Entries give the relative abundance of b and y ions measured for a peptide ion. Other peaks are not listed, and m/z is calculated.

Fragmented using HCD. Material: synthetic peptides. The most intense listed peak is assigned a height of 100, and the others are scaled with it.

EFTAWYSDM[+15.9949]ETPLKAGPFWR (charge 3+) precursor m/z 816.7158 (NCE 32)
x=907.433 y=100 <y15++>; x=1071.610 y=99 <y9>; x=825.901 y=79 <y14++>; x=733.378 y=64 <y6>; x=662.341 y=52 <y5>
x=1000.472 y=42 <y16++>; x=277.118 y=33 <b2>; x=724.871 y=24 <y12++>; x=861.473 y=23 <y7>; x=1172.657 y=21 <y10>
x=1035.991 y=21 <y17++>; x=175.119 y=21 <y1>; x=586.832 y=20 <y10++>; x=378.166 y=19 <b3>; x=536.309 y=17 <y9++>
x=1086.515 y=14 <y18++>; x=782.385 y=13 <y13++>; x=605.319 y=11 <y4>; x=449.203 y=9 <b4>; x=635.282 y=9 <b5>
x=974.557 y=8 <y8>; x=1301.700 y=7 <y11>; x=487.782 y=4 <y8++>

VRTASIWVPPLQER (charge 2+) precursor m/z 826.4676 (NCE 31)
x=739.410 y=100 <y6>; x=739.412 y=100 <b13++>; x=913.525 y=80 <b8>; x=175.119 y=40 <y1>; x=1024.557 y=33 <y8>
x=1396.758 y=23 <y12>; x=838.478 y=20 <y7>; x=814.457 y=19 <b7>; x=1477.816 y=17 <b13>; x=256.177 y=13 <b2>
x=1224.674 y=11 <y10>; x=1295.711 y=10 <y11>; x=1137.641 y=9 <y9>; x=776.933 y=7 <y13++>; x=628.378 y=6 <b6>
x=642.357 y=6 <y5>; x=1220.715 y=5 <b11>; x=515.294 y=5 <b5>; x=357.224 y=5 <b3>; x=304.162 y=2 <y2>
x=1348.774 y=2 <b12>; x=432.220 y=2 <y3>; x=1010.578 y=2 <b9>; x=545.304 y=2 <y4>

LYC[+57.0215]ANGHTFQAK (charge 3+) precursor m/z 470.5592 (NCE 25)
x=567.261 y=100 <y10++>; x=648.793 y=45 <y11++>; x=487.246 y=15 <y9++>; x=277.155 y=10 <b2>; x=594.325 y=7 <y5>
x=902.448 y=7 <y8>; x=973.485 y=5 <y9>; x=451.728 y=5 <y8++>; x=788.405 y=5 <y7>; x=218.150 y=4 <y2>
x=147.113 y=4 <y1>; x=493.277 y=3 <y4>; x=731.383 y=3 <y6>; x=437.185 y=2 <b3>; x=346.208 y=2 <y3>
x=394.706 y=1 <y7++>; x=366.195 y=1 <y6++>; x=1133.516 y=1 <y10>; x=408.677 y=1 <b7++>; x=632.282 y=1 <b11++>
x=508.222 y=1 <b4>

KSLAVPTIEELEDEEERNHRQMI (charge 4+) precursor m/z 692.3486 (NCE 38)
x=499.324 y=100 <b5>; x=793.355 y=93 <y12++>; x=671.320 y=69 <y10++>; x=728.833 y=66 <y11++>; x=978.939 y=58 <y15++>
x=914.418 y=53 <y14++>; x=697.424 y=51 <b7>; x=849.897 y=46 <y13++>; x=132.102 y=46 <y1>; x=542.277 y=25 <y8++>
x=1035.481 y=24 <y16++>; x=810.508 y=22 <b8>; x=477.756 y=20 <y7++>; x=391.201 y=17 <y3>; x=400.255 y=15 <b4>
x=547.302 y=14 <y4>; x=798.404 y=13 <y6>; x=606.799 y=12 <y9++>; x=216.134 y=11 <b2>

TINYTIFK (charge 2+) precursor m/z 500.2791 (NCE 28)
x=785.419 y=100 <y6>; x=215.139 y=20 <b2>; x=671.376 y=12 <y5>; x=294.181 y=11 <y2>; x=508.313 y=8 <y4>
x=407.265 y=5 <y3>; x=147.113 y=4 <y1>; x=898.503 y=4 <y7>; x=492.245 y=3 <b4>; x=329.182 y=3 <b3>
x=449.755 y=1 <y7++>; x=393.213 y=1 <y6++>; x=593.293 y=1 <b5>

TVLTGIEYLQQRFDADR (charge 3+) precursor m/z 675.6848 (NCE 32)
x=912.966 y=100 <y15++>; x=856.424 y=79 <y14++>; x=805.900 y=57 <y13++>; x=201.123 y=37 <b2>; x=720.847 y=26 <y11++>
x=175.119 y=15 <y1>; x=656.326 y=15 <y10++>; x=361.183 y=15 <y3>; x=777.389 y=11 <y12++>; x=314.207 y=5 <b3>
x=574.794 y=4 <y9++>; x=518.252 y=2 <y8++>; x=415.255 y=2 <b4>; x=623.278 y=2 <y5>; x=962.500 y=2 <y16++>
x=476.210 y=1 <y4>; x=472.277 y=1 <b5>; x=290.146 y=1 <y2>; x=390.193 y=1 <y6++>; x=877.467 y=1 <b8>

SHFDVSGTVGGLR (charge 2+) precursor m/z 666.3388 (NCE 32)
x=225.098 y=100 <b2>; x=1107.579 y=97 <y11>; x=960.511 y=55 <y10>; x=746.416 y=44 <y8>; x=845.484 y=30 <y9>
x=372.167 y=26 <b3>; x=487.194 y=17 <b4>; x=622.823 y=17 <y12++>; x=659.383 y=14 <y7>; x=586.262 y=7 <b5>
x=175.119 y=6 <y1>; x=402.246 y=4 <y4>; x=673.294 y=2 <b6>; x=501.314 y=1 <y5>; x=602.362 y=1 <y6>
x=930.432 y=1 <b9>; x=345.224 y=1 <y3>; x=288.203 y=1 <y2>

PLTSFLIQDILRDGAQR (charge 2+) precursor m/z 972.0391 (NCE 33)
x=431.236 y=100 <y4>; x=928.532 y=28 <y8>; x=175.119 y=28 <y1>; x=1512.842 y=27 <b13>; x=659.376 y=19 <b6>
x=1015.546 y=17 <b9>; x=211.144 y=11 <b2>; x=312.192 y=11 <b3>; x=772.460 y=11 <b7>; x=464.770 y=10 <y8++>
x=866.971 y=7 <y15++>; x=399.224 y=4 <b4>; x=303.178 y=3 <y2>; x=923.513 y=3 <y16++>

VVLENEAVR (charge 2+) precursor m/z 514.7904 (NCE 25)
x=830.437 y=100 <y7>; x=199.144 y=65 <b2>; x=415.722 y=31 <y7++>; x=717.353 y=31 <y6>; x=588.310 y=24 <y5>
x=312.228 y=8 <b3>; x=465.256 y=7 <y8++>; x=929.505 y=6 <y8>; x=175.119 y=5 <y1>; x=345.224 y=5 <y3>
x=474.267 y=4 <y4>; x=441.271 y=3 <b4>; x=274.187 y=2 <y2>; x=755.393 y=1 <b7>; x=684.356 y=1 <b6>
x=555.314 y=1 <b5>; x=294.659 y=1 <y5++>; x=854.462 y=1 <b8>; x=359.180 y=1 <y6++>

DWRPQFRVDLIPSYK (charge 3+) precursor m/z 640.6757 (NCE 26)
x=713.883 y=100 <b11++>; x=887.457 y=80 <b14++>; x=805.926 y=73 <b13++>; x=147.113 y=71 <y1>; x=494.261 y=49 <y4>
x=600.799 y=47 <b9++>; x=731.906 y=37 <y12++>; x=310.176 y=36 <y2>; x=657.341 y=24 <b10++>; x=720.429 y=14 <y6>
x=543.286 y=12 <b8++>; x=619.351 y=10 <y10++>; x=458.215 y=9 <b3>; x=493.751 y=6 <b7++>